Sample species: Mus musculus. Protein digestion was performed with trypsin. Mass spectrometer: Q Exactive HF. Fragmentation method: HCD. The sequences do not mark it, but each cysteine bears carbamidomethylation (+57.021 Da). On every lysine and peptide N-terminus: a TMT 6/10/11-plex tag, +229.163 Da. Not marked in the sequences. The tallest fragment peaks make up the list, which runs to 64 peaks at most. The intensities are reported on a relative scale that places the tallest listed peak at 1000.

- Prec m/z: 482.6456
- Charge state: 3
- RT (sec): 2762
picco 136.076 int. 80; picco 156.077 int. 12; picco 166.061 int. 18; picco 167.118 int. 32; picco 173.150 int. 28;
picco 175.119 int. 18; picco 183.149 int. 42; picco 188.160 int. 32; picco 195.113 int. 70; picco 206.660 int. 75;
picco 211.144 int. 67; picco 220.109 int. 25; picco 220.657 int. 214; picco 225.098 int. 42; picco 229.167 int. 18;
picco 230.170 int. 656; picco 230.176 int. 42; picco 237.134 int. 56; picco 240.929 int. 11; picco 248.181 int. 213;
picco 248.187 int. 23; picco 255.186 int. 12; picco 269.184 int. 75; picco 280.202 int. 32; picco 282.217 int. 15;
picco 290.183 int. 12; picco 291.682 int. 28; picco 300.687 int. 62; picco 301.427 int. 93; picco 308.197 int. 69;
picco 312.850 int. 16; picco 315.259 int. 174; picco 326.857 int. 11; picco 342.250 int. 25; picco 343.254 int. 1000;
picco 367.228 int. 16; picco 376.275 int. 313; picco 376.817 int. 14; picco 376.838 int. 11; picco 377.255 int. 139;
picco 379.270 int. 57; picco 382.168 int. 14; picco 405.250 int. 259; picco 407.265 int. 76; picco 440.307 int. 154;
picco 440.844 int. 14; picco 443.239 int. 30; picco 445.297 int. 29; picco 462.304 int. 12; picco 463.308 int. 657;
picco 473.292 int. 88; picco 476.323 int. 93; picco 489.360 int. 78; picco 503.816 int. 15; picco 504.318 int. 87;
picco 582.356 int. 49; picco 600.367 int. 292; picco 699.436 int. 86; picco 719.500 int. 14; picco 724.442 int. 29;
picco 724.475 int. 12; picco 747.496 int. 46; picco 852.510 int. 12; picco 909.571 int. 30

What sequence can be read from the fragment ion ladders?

From precursor m/z 482.6456 and charge 3+, the neutral mass comes to 1444.915 Da.

The y ions, taken from the C-terminus, build up from water plus a proton (19.018):
y1 376.275: +357.257 = K(+229.16)
y2 463.308: +87.033 = S
y3 600.367: +137.059 = H
y4 699.436: +99.069 = V
y6 909.571: +210.135 = possibly L/I + P
From the end of the y ladder to the whole peptide (MH+): 536.35 = an unread stretch

b ions read from the N-terminal end; the starting point is a proton (1.007):
b1 343.254: +342.247 = L/I with the terminal +229.16
b2 440.307: +97.053 = P
b ion 747.496: +307.189 = an unread stretch

The complement of y 909.571 lies 97.05 from b 440.307: P

Together the steps give LPP(210.135 Da)VHSK, with each open stretch written as its mass. L stands for leucine or isoleucine, which have the same mass.

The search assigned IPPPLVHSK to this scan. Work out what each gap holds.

- PL: calculated 210.137, observed 210.135
Calculated mass 1444.917 Da; observed 1444.915 Da.

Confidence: 99%
Ion assignments:
- int PP-CO, 167.118
- int PL-CO, 183.149
- int PP, 195.113
- int PL, 211.144
- int HS, 225.098
- tag ion, 230.170
- int VH, 237.134
- y3-H2O++, 291.682
- y3++, 300.687
- int PPL, 308.197
- a1, 315.259
- b1, 343.254
- y1, 376.275
- int PPPL, 405.250
- int PPLV, 407.265
- b2, 440.307
- y2-H2O, 445.297
- y2, 463.308
- y7++, 503.816
- int PPPLV, 504.318
- y3-H2O, 582.356
- y3, 600.367
- y4, 699.436
- a5, 719.500
- b5, 747.496
- y6, 909.571